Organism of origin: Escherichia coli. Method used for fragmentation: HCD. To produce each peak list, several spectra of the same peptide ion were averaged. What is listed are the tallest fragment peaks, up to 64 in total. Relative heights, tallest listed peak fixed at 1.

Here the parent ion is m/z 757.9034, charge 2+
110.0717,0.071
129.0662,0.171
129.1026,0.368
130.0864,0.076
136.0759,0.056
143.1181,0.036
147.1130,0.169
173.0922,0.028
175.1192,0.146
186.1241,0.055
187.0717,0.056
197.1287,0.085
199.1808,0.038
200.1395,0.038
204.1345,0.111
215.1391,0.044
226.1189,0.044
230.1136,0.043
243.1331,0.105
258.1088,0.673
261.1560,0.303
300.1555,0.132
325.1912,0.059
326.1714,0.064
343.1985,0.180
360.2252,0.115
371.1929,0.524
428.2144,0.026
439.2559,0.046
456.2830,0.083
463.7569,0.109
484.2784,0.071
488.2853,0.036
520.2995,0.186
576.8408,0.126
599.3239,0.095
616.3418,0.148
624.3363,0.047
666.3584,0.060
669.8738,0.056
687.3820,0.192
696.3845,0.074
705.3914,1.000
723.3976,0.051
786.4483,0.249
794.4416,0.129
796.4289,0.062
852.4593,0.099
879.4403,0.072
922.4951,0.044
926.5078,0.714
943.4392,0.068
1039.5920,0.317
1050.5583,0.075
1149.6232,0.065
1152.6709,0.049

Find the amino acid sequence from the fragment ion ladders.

With a charge of 2+, the precursor at m/z 757.9034 amounts to 1513.792 Da as a neutral molecule.

y series from the C-terminal end, starting value H2O + H+ (19.018):
y1 147.1130: +128.0952 = K
y2 204.1345: +57.0215 = G
y3 261.1560: +57.0215 = G
y4 360.2252: +99.0692 = V
y5 488.2853: +128.0601 = Q
y6 616.3418: +128.0565 = Q
y7 687.3820: +71.0402 = A
y8 786.4483: +99.0663 = V
From the end of the y ladder to the whole peptide (MH+): 728.35 = a gap, left open

In the b series, reading runs from the N-terminus and begins at a proton (1.007):
b 129.0662: +128.0589 = a mass that would fit Q, or A + G
b 258.1088: +129.0426 = E
b 371.1929: +113.0841 = L/I
b 484.2784: +113.0855 = L/I

Across the two ladders, b 484.2784 to the complement of y 786.4483: 245.08 = a mass that would fit M + N

These singly charged ions give only part of the sequence: [128.0589]ELL[245.08]VAQQVGGK. Leu and Ile weigh the same, so both are written L.

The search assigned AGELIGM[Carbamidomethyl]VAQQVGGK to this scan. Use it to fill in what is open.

128.0589 Da is AG, whose residues add up to 128.059.
245.08 Da is GM[Carbamidomethyl], whose residues add up to 245.083.
The peptide's calculated mass is 1513.792 Da.

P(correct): 0.99
Marked peaks:
y1 147.1130
y2 204.1345
y3 261.1560
y4 360.2252
y5 488.2853
y6 616.3418
y7 687.3820
y8 786.4483
b2 129.0662
b3 258.1088
b4 371.1929
b5 484.2784
y1-H2O 129.1026
y1-NH3 130.0864
y2-H2O 186.1241
y4-NH3 343.1985
a3 230.1136
a5 456.2830
internal GEL 300.1555